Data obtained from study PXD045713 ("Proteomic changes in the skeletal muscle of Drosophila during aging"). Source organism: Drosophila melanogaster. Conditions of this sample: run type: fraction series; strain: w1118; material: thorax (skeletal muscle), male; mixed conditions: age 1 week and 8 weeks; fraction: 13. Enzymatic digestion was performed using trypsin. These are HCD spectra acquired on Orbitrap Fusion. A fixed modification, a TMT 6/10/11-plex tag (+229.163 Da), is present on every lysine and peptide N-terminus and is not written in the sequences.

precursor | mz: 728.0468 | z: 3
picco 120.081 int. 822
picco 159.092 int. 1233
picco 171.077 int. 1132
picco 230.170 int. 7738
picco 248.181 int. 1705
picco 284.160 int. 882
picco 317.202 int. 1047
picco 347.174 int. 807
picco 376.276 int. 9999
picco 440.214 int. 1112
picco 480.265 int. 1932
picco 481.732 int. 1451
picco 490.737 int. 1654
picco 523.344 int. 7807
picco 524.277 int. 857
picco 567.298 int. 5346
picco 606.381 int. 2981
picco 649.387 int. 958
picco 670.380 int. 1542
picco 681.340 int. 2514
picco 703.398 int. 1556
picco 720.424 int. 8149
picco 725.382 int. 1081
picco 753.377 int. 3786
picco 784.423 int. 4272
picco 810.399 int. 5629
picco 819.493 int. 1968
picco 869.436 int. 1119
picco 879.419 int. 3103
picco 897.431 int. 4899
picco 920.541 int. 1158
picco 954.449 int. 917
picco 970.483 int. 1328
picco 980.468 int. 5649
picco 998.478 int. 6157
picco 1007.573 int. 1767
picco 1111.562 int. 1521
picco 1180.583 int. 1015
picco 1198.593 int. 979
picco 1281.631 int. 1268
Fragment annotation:
| m/z | ion |
|---|---|
| 120.081 | immonium F |
| 159.092 | immonium W |
| 230.170 | whole tag |
| 317.202 | b1 |
| 376.276 | y1 |
| 480.265 | b2 |
| 523.344 | y2 |
| 567.298 | b3 |
| 606.381 | y3-64 |
| 670.380 | y3 |
| 720.424 | y4-64 |
| 725.382 | a4 |
| 753.377 | b4 |
| 784.423 | y4 |
| 810.399 | b5 |
| 819.493 | y5-64 |
| 869.436 | a6 |
| 879.419 | b6-18 |
| 897.431 | b6 |
| 920.541 | y6-64 |
| 970.483 | a7 |
| 980.468 | b7-18 |
| 998.478 | b7 |
| 1007.573 | y7-64 |
| 1111.562 | b8 |
| 1180.583 | b9-18 |
| 1198.593 | b9 |
| 1281.631 | b10-18 |
Peptide call: SYSWGSTLSTVNM[Oxidation]FK (99%)
Mods: oxidation on M13 | Error: +0.2 ppm | Cleavages seen: 13 of 14 | From protein: GH17980p (Dmel\CG3397, Q9VGF1) | Location: 328-342 | Organism: Drosophila melanogaster | Neutral mass: 2181.119 Da | Stretches of unproven order: T10-V11